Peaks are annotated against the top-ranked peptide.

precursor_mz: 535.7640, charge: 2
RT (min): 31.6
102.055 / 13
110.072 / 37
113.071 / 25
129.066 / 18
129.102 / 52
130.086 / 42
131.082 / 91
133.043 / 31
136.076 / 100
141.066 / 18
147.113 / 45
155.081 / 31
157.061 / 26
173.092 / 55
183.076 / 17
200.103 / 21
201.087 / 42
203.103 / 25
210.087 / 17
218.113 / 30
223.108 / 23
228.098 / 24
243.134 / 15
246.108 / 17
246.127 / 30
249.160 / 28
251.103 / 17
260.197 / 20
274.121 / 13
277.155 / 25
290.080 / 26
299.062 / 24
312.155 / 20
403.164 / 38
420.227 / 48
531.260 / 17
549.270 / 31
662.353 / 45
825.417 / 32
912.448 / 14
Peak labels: 147.113 (y1), 260.197 (y2), 420.227 (y3), 549.270 (y4), 662.353 (y5), 825.417 (y6), 912.448 (y7), 246.108 (b2), 129.102 (y1-H2O), 130.086 (y1-NH3), 531.260 (y4-H2O), 228.098 (b2-H2O), 131.082 (a1), 218.113 (a2), 223.108 (internal SY-CO), 243.134 (internal LE), 246.127 (internal C(cam)I-CO), 249.160 (internal YL-CO), 251.103 (internal SY), 274.121 (internal C(cam)I), 277.155 (internal YL), 290.080 (internal EC(cam)), 403.164 (internal LEC(cam)), 102.055 (imm E), 133.043 (imm C(cam)), 136.076 (imm Y)
Putative peptide: (cam)-TSYLEC(cam)IK (90%)
Elemental formula: C46H75N11O16S | Calculated monoisotopic mass: 1069.5114 Da | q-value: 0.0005 | Order not shown by the fragments: none

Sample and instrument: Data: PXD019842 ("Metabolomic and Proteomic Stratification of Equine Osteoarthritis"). The analysed material came from Equus caballus. Conditions of this sample: material: synovial fluid; extract: native (no depletion). For digestion, trypsin was used. The data come from Q Exactive.